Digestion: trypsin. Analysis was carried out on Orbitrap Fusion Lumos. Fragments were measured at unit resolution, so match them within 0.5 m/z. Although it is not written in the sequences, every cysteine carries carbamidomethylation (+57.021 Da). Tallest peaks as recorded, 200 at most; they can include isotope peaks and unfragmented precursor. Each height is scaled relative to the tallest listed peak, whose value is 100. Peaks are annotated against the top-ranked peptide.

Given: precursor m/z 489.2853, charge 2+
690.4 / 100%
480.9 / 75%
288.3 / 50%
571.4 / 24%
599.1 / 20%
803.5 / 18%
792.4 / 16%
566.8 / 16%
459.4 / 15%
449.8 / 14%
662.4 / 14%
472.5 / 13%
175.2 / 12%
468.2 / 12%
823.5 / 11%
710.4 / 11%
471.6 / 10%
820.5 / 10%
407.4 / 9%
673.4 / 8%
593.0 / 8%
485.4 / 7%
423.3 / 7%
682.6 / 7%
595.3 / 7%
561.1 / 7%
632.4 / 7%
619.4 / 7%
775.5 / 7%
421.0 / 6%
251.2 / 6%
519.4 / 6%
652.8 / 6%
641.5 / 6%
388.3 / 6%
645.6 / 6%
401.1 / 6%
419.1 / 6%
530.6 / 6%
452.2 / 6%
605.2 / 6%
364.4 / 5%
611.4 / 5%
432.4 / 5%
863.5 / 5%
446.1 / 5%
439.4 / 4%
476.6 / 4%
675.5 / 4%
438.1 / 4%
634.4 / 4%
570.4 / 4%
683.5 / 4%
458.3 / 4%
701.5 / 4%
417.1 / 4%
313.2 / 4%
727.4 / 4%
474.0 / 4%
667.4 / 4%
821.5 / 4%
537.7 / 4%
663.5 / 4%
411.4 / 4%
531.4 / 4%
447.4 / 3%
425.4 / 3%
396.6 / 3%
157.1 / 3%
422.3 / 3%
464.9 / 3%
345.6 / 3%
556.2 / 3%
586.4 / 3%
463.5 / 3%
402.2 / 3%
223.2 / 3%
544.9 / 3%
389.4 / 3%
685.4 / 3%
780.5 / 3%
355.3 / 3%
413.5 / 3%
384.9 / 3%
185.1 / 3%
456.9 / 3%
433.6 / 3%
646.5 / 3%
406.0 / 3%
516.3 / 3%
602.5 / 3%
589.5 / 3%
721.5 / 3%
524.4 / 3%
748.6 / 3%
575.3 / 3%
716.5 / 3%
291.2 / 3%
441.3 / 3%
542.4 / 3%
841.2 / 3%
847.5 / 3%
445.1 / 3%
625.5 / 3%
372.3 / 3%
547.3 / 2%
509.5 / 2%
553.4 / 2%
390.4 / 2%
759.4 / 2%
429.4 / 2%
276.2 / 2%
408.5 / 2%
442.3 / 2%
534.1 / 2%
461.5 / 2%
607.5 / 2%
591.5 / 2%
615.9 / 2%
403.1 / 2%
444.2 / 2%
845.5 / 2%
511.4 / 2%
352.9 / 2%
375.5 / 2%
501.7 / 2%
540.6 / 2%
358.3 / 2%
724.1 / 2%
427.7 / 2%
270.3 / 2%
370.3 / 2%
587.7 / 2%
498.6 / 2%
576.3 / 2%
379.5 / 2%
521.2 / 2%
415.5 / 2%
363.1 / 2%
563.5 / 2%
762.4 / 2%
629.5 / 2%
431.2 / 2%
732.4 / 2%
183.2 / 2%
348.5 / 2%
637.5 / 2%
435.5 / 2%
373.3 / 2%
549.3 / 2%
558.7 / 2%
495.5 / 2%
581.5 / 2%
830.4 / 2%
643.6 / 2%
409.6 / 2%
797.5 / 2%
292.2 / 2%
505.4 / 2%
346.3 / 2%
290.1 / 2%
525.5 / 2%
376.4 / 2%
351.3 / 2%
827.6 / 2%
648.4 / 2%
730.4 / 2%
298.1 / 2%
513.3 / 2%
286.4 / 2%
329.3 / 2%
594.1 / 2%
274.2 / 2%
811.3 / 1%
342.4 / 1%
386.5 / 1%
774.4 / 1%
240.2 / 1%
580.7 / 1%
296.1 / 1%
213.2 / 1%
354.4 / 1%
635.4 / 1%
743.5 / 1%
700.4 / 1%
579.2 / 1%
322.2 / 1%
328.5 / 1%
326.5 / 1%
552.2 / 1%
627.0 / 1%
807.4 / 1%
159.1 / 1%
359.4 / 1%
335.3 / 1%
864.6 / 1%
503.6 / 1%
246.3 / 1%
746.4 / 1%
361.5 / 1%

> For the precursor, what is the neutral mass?
The neutral mass is 976.556 Da, from (m/z − 1.00728) × 2.

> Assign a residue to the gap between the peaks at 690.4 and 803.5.
Measured gap 113.1 versus residue mass 113.1: a match to leucine or isoleucine (L/I).

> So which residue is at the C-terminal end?
Arginine (R)

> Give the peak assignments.
y1+ at 175.2, a2+ at 223.2, b2+ at 251.2, y2+ at 288.3, b3+ at 407.4, b3+ M+1 at 408.5, y5-H2O+ at 553.4, y5+ at 571.4, a6+ at 662.4, b6-NH3+ at 673.4, b6+ at 690.4, y6-NH3+ at 710.4, b7+ at 803.5, y7-NH3+ at 823.5

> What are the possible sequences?
- HLRPGEIR 0.98

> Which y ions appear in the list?
y1, y2 and y5.